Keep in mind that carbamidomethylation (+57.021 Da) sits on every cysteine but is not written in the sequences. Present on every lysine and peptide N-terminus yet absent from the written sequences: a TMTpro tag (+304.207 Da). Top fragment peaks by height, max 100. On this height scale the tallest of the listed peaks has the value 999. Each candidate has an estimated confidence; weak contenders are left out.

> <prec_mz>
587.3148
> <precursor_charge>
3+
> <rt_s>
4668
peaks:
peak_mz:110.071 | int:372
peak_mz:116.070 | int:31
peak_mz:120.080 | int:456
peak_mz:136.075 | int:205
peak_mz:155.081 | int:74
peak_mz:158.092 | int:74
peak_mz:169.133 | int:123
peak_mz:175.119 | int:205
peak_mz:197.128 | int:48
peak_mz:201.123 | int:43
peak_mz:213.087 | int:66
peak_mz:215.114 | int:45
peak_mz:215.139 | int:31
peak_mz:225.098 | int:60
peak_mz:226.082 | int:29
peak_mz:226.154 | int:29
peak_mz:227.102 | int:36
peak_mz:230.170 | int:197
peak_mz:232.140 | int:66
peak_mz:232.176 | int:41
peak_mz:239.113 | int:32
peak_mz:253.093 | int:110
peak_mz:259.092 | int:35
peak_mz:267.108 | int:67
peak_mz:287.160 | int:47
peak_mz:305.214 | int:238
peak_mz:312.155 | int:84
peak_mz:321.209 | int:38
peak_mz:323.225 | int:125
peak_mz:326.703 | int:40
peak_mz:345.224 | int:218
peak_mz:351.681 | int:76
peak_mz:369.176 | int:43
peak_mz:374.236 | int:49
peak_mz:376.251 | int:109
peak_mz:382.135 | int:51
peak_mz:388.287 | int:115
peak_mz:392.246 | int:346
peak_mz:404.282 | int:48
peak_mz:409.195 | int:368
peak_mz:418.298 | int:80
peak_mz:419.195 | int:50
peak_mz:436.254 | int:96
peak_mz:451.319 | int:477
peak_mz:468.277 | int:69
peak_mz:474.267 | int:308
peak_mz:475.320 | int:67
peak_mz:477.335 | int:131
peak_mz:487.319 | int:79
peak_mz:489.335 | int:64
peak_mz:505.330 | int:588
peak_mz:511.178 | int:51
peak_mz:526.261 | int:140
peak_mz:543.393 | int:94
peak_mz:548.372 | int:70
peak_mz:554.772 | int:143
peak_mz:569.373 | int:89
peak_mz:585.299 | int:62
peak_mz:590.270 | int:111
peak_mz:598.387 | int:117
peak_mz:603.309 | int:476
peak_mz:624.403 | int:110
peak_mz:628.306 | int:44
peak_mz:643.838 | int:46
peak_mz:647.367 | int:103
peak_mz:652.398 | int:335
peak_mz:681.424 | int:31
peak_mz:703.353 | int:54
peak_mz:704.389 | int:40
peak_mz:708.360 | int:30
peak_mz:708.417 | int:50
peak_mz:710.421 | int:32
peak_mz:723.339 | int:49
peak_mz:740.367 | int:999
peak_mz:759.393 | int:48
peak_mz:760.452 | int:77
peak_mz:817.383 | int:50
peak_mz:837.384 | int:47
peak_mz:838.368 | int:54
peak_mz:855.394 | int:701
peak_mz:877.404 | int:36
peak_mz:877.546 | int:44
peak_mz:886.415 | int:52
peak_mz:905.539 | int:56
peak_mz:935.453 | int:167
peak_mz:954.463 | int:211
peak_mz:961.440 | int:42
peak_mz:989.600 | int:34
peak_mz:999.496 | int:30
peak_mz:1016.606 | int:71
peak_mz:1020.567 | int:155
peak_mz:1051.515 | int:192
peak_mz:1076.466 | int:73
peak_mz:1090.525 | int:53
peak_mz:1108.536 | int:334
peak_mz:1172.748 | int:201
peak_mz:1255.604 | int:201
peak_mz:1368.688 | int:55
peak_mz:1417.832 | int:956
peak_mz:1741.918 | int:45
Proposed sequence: SLFGPVDHEELGR, 99%
Modifications: only the fixed ones
Matched intensity: 62%
Cleavages seen: 12 of 12
Fragment assignments: 175.119 y1, 232.140 y2, 345.224 y3, 474.267 y4, 603.309 y5, 740.367 y6, 855.394 y7, 954.463 y8, 1051.515 y9, 526.261 y9^2, 1108.536 y10, 554.772 y10^2, 1255.604 y11, 628.306 y11^2, 1368.688 y12, 392.246 b1, 505.330 b2, 652.398 b3, 905.539 b6, 1020.567 b7, 643.838 b9^2, 708.360 b10^2, 158.092 y1-NH3, 215.114 y2-NH3, 585.299 y5-H2O, 723.339 y6-NH3, 837.384 y7-H2O, 838.368 y7-NH3, 419.195 y7-H2O^2, 1090.525 y10-H2O, 487.319 b2-H2O, 477.335 a2, 624.403 a3, 877.546 a6, 155.081 int GP, 169.133 int PV-CO, 197.128 int PV, 225.098 int DH-CO, 239.113 int HE-CO, 253.093 int DH, 259.092 int EE, 267.108 int HE, 312.155 int PVD, 369.176 int GPVD, 382.135 int DHE, 511.178 int DHEE, 110.071 immonium H, 120.080 immonium F, 305.214 whole tag

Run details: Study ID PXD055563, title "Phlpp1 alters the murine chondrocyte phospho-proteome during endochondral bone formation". The sample is from Mus musculus. Sample details: material: chondrocytes; extract: total protein (unenriched); fraction: 04. The protein sample was treated with trypsin for digestion. Data acquired on Orbitrap Fusion Lumos.